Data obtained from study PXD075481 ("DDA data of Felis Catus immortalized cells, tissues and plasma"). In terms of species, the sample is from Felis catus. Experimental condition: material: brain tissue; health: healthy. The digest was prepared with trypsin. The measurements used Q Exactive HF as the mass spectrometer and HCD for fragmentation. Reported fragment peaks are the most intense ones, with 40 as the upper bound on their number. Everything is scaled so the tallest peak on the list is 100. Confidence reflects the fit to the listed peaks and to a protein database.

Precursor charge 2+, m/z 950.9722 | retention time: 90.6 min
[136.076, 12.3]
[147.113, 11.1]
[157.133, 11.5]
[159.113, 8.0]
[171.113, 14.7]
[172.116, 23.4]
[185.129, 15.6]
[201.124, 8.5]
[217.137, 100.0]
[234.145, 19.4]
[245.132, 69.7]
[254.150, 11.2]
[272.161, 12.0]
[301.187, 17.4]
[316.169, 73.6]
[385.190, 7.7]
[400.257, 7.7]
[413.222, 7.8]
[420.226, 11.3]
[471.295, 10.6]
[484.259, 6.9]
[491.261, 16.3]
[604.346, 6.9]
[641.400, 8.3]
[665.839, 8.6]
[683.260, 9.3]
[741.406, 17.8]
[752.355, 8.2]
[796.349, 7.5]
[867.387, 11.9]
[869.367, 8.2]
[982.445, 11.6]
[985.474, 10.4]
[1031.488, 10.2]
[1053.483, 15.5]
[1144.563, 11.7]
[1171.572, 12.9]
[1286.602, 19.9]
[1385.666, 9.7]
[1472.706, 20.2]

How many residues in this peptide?
Peptide length = 17 residues.

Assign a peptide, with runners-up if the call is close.
MIALSVDSVEDHLAWSK
Confidence: 99%

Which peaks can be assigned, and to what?
147.11: y1
234.15: y2
420.23: y3
491.26: y4
604.35: y5
741.41: y6
985.47: y8
1171.57: y10
1286.60: y11
1385.67: y12
1472.71: y13
245.13: b2
316.17: b3
217.14: a2
157.13: internal IA-CO
185.13: internal IA
201.12: internal LS
254.15: internal ALS-H2O
272.16: internal ALS

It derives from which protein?
Peroxiredoxin-6 (PRDX6, A0ABI7WE97), residues 90 to 106.

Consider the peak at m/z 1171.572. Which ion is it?
The annotation at m/z 1171.572 is y10, which stands for the last 10 residues (SVEDHLAWSK), charge 1+.